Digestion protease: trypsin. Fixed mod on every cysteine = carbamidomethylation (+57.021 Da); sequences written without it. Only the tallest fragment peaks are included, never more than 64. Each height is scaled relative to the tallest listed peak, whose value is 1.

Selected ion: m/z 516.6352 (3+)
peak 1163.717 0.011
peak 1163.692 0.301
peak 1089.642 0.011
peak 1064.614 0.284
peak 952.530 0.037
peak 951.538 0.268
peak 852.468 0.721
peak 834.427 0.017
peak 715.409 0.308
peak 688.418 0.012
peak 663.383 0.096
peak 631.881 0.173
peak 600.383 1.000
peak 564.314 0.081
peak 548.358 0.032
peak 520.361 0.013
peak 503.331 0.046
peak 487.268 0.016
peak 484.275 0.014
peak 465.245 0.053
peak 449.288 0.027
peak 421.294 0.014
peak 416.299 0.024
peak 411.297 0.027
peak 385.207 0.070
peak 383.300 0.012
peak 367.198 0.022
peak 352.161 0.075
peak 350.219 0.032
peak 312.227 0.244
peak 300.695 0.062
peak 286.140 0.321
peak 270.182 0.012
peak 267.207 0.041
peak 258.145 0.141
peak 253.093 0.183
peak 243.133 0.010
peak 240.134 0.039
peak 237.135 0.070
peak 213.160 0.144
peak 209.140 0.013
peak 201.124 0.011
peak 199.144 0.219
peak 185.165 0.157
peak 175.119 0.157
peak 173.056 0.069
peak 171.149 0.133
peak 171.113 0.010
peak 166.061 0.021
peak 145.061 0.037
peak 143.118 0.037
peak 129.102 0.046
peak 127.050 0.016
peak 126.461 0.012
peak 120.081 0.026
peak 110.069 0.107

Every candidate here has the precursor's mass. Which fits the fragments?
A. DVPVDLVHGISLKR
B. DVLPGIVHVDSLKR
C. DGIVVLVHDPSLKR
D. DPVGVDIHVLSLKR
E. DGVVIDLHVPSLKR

C, sequence DGIVVLVHDPSLKR.

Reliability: 99%
Interpreted peaks: 600.38 = y_5; 852.47 = y_7; 286.14 = b_3; 715.41 = y_6; 1163.69 = y_10; 1064.61 = y_9; 951.54 = y_8; 312.23 = int(IVV); 199.14 = int(VV); 253.09 = int(HD); 631.88 = y_11^2; 175.12 = y_1; 185.17 = int(IV-CO); 213.16 = int(IV); 258.15 = a_3; 171.15 = int(VV-CO); 110.07 = immonium H; 352.16 = int(VHD); 237.14 = int(VH); 385.21 = b_4; 173.06 = b_2; 300.70 = y_5^2; 465.25 = int(LVHD); 503.33 = y_4; 145.06 = a_2; 143.12 = int(GI-CO); 350.22 = int(LVH); 411.30 = int(VVLV); 449.29 = int(VLVH); 416.30 = y_3; 367.20 = b_4-H2O; 484.28 = b_5; 209.14 = int(VH-CO); 270.18 = int(GIV); 688.42 = y_12^2; 201.12 = int(SL); 171.11 = int(GI)